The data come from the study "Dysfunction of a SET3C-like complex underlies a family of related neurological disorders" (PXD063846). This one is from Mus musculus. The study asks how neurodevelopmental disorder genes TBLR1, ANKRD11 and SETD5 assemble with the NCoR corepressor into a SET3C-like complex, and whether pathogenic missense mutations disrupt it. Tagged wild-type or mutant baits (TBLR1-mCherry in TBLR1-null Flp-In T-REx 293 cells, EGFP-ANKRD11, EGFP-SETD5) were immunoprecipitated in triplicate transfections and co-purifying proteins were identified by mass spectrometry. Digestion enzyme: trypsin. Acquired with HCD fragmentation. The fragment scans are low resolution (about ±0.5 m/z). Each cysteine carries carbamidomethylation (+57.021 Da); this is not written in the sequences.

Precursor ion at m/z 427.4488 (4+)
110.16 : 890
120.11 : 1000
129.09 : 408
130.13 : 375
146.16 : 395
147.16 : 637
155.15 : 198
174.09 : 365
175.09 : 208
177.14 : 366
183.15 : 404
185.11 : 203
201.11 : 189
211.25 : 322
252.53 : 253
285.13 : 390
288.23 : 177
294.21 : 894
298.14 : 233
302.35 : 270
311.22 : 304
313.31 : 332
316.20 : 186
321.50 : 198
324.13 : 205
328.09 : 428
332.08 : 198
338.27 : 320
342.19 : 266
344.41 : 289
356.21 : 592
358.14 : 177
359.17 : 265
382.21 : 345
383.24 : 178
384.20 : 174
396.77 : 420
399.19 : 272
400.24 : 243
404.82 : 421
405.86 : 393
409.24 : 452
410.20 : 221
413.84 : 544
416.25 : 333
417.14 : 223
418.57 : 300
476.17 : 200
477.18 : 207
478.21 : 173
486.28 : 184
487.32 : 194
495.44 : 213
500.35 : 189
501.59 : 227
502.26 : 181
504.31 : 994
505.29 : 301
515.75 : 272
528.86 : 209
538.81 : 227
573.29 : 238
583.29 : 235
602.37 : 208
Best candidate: GFHCESSAHW(kyn)PIFK
Confidence: 0.85
Calculated monoisotopic mass: 1705.7671 Da; Explained intensity: 34%; Measured neutral mass: 1705.766 Da; Residues whose order the peaks leave open: G1-H3, S7-W10, P11-I12
Assigned peaks: 147.16 [y1 +K], 294.21 [y2 +F], 504.31 [y4 +PI], 495.44 [y8(2+)], 538.81 [y9(2+) +S], 342.19 [b3 +GFH], 502.26 [b4 +C], 316.20 [b5(2+) +E], 602.37 [b10(2+)], 129.09 [y1-18], 324.13 [b3-18], 177.14 [a2], 486.28 [y4-18 or y8-18(2+)], 110.16 [immonium H], 120.11 [immonium F], 505.29 [y4 iso1]